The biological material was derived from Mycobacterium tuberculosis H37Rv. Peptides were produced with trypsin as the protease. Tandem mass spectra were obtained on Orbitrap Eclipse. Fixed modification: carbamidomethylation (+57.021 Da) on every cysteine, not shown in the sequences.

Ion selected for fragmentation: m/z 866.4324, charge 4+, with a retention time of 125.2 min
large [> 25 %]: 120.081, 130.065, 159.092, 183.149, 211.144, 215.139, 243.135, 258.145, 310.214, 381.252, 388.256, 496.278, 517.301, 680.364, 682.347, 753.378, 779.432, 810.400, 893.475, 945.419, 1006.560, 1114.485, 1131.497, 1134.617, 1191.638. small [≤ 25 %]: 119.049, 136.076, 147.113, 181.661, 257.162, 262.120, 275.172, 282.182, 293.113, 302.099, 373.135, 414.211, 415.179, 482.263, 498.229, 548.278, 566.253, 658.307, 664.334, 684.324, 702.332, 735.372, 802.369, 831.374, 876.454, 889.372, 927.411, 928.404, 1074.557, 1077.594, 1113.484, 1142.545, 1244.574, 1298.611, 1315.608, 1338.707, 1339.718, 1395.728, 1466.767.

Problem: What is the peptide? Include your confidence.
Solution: IEGDTSVENWLAPIVADGEAGFGGALNVYELQK
Estimated probability: 0.99

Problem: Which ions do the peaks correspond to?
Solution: 159.09 [immonium W], 680.36 [y5], 893.48 [y7], 1191.64 [y11], 120.08 [immonium F], 183.15 [int. PI-CO], 211.14 [int. PI], 1131.50 [b10], 1006.56 [y8], 310.21 [int. PIV], 945.42 [b9], 517.30 [y4], 496.28 [int. PIVAD], 381.25 [int. APIV], 388.26 [y3], 1134.62 [y10], 779.43 [y6], 215.14 [a2], 243.14 [b2], 258.15 [y2-NH3], 282.18 [int. LAP], 1395.73 [y13], 1077.59 [y9], 702.33 [b7], 147.11 [y1], 684.32 [b7-H2O], 275.17 [y2], 876.45 [y7-NH3], 1315.61 [b12], 1074.56 [y21(2+)], 1113.48 [b10-H2O], 927.41 [b9-H2O], 293.11 [int. YE], 262.12 [int. GFG], 1339.72 [y12 isotope], 302.10 [int. EGD], 136.08 [immonium Y], 831.37 [b8], 1338.71 [y12], 414.21 [int. NWL], 415.18 [b4], 257.16 [y2-H2O], 1466.77 [y14], 1244.57 [b11], 373.14 [int. ADGE]

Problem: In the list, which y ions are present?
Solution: y1, y2, y3, y4, y5, y6, y7, y8, y9, y10, y11, y12, y13, y14 and y21.

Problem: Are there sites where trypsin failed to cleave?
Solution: No missed cleavages.

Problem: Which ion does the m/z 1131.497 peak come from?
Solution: The identity of the m/z 1131.497 peak is b10: the first 10 residues (IEGDTSVENW), charge 1+.

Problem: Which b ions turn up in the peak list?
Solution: b2, b4, b7, b8, b9, b10, b11 and b12.